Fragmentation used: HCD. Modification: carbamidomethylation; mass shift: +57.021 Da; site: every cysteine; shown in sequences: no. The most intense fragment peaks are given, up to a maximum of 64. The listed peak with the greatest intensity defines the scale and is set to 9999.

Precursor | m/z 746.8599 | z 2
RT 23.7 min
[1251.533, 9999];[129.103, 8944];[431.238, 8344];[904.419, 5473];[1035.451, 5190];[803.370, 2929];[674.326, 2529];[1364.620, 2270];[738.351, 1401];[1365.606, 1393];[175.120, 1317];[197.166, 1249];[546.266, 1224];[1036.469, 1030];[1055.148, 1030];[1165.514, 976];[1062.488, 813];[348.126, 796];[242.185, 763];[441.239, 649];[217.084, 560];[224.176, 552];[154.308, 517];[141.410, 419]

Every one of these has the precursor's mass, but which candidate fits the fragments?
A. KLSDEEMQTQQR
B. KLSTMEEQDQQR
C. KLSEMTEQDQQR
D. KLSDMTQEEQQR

The answer is C. b and y ions with a match: 6 for A, 9 for B, 11 for C and 6 for D.

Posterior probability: 99%
Marked peaks:
175.120  y1
217.084  internal-SE
224.176  b2-H2O
242.185  b2
348.126  internal-SEM
431.238  y3
441.239  b4-NH3
546.266  y4
674.326  y5
738.351  prec-NH3++
803.370  y6
904.419  y7
1035.451  y8
1062.488  b9
1251.533  y10
1364.620  y11